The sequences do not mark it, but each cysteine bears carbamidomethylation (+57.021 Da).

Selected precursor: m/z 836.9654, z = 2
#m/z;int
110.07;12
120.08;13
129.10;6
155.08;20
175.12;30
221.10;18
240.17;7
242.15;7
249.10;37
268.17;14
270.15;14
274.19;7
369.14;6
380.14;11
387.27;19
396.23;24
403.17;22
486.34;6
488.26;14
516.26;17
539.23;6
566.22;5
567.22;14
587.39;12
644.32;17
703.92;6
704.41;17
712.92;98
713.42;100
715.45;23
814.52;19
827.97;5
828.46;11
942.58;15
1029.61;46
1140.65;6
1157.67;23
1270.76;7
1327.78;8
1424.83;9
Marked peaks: [(175.12, "y1 +R"), (274.19, "y2 +V"), (387.27, "y3 +L"), (486.34, "y4 +V"), (587.39, "y5 +T"), (715.45, "y6 +Q"), (814.52, "y7 +V"), (942.58, "y8 +Q"), (1029.61, "y9 +S"), (1157.67, "y10 +Q"), (1270.76, "y11 +L"), (1327.78, "y12 +G"), (1424.83, "y13 +P"), (712.92, "y13++"), (249.10, "b2 +[Gln->pyro-Glu]-QH"), (403.17, "b4 +PG"), (516.26, "b5 +L"), (644.32, "b6 +Q"), (1140.65, "y10-NH3"), (703.92, "y13-H2O++"), (704.41, "y13-NH3++"), (221.10, "a2"), (488.26, "a5"), (828.46, "parent-NH3++"), (155.08, "internal-PG"), (242.15, "internal-LQ"), (268.17, "internal-PGL"), (396.23, "internal-PGLQ"), (110.07, "immonium H"), (713.42, "y13++ M+1")]
Candidates, best first:
1. [Gln->pyro-Glu]-QHPGLQSQVQTVLVR [99%]
Error: +6.3 ppm; Protein match: Transmembrane protein 82 (TMEM82, A0PJX8); Location: 257-271; Species: Homo sapiens; Precursor neutral mass: 1671.916 Da; Residues the ladder does not order: Q1-H2

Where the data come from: The material is from Homo sapiens. The sample: method: Q Exactive, LC-MS/MS. Proteins were subjected to digestion with trypsin. The technique used to fragment the peptides was HCD.